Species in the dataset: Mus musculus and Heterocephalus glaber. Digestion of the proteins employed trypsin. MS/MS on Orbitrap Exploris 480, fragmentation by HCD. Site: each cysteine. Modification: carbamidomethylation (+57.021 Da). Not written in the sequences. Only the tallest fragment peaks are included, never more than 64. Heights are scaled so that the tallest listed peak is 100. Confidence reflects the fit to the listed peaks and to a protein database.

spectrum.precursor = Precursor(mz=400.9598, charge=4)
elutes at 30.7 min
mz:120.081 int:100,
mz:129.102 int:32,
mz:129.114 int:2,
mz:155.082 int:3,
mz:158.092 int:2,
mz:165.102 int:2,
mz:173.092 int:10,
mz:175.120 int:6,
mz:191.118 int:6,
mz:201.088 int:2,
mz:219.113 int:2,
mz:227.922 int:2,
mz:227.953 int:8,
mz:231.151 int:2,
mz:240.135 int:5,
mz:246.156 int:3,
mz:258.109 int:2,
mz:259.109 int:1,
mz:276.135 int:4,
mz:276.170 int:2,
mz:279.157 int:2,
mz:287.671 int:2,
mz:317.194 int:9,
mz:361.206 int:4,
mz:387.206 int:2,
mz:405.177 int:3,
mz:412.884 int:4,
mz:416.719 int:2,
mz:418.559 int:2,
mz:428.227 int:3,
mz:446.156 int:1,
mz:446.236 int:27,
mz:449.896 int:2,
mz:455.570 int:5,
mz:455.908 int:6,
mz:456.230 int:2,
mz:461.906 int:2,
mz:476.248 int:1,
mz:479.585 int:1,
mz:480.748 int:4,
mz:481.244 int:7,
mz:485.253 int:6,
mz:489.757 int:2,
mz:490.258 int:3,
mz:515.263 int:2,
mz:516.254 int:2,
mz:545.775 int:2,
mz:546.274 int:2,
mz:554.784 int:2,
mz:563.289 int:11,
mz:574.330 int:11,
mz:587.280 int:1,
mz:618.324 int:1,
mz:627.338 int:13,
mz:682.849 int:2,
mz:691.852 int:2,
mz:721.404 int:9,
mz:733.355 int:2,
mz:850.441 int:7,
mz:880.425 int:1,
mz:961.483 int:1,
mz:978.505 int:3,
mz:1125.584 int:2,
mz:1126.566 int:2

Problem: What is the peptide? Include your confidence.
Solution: FAEKFQEFKEAAR
Confidence: 0.99
Also possible: none

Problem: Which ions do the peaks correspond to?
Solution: 120.081 immonium F | 446.236 y(4) | 627.338 y(10)²⁺ | 563.289 y(9)²⁺ | 574.330 y(5) | 173.092 internal-AE-CO | 317.194 y(3) | 721.404 y(6) | 850.441 y(7) | 481.244 y(8)-NH3²⁺ | 485.253 y(12)³⁺ | 175.120 y(1) | 191.118 a(2) | 361.206 y(6)²⁺ | 276.135 internal-FQ | 480.748 y(8)-H2O²⁺ | 978.505 y(8) | 405.177 internal-FQE | 490.258 y(8)²⁺ isotope | 246.156 y(2) | 428.227 y(4)-H2O | 489.757 y(8)²⁺ | 279.157 y(5)-NH3²⁺ | 416.719 y(7)-H2O²⁺ | 1125.584 y(9) | 201.088 internal-AE | 129.114 immonium R | 682.849 y(11)-H2O²⁺ | 691.852 y(11)²⁺ | 219.113 b(2) | 418.559 y(10)³⁺ | 554.784 y(9)-NH3²⁺ | 276.170 internal-KF | 287.671 y(5)²⁺ | 258.109 internal-QE | 733.355 b(6)-H2O | 158.092 y(1)-NH3 | 618.324 y(10)-H2O²⁺ | 880.425 b(7) | 961.483 y(8)-NH3 | 476.248 b(4)

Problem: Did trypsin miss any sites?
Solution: 2, located after K4 and K9.

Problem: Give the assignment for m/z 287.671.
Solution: You are looking at y(5)²⁺ at m/z 287.671, which corresponds to the last 5 residues (KEAAR), charge 2+.

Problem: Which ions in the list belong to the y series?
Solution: y1, y2, y3, y4, y5, y6, y7, y8, y9, y10, y11 and y12.